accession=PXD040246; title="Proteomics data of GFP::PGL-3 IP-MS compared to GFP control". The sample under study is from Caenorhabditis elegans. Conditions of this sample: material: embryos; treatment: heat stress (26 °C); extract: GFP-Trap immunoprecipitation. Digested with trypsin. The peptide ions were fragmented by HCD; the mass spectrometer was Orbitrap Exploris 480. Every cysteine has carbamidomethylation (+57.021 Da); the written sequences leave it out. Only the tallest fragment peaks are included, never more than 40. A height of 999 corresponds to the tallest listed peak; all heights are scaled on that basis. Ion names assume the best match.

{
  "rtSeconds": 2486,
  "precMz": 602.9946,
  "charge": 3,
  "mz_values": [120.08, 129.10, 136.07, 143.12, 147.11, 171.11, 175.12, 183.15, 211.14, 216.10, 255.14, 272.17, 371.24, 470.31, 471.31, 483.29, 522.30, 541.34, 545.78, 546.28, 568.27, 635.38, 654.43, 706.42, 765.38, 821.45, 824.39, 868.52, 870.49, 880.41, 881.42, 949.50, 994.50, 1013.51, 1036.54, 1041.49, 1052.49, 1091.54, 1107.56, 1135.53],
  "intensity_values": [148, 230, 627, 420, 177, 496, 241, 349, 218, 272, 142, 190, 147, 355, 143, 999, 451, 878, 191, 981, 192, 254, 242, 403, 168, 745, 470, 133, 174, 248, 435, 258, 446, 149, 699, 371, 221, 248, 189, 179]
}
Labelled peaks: y1 +R = 175.12 | y2 +P = 272.17 | y3 +V = 371.24 | y4 +V = 470.31 | y5 +A = 541.34 | y6 +L = 654.43 | y8 +DT = 870.49 | b2 +LG = 171.11 | b9 = 824.39 | b11 +ID = 1052.49 | y2-NH3 = 255.14 | y9-H2O++ = 483.29 | b12-H2O = 1135.53 | b12-H2O++ = 568.27 | a2 = 143.12 | int. SGA = 216.10
Assignment: LGVHSSGADIDTLAVVPR
Estimated probability: 0.99
Modified residues: none | Molecular formula: C78H131N23O26 | Calculated mass: 1805.9636 Da | Precursor mass error: -0.9 ppm | Intensity explained: 40% | Bonds covered: 10 of 17 | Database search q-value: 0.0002 | Species: Caenorhabditis elegans | Observed mass: 1805.962 Da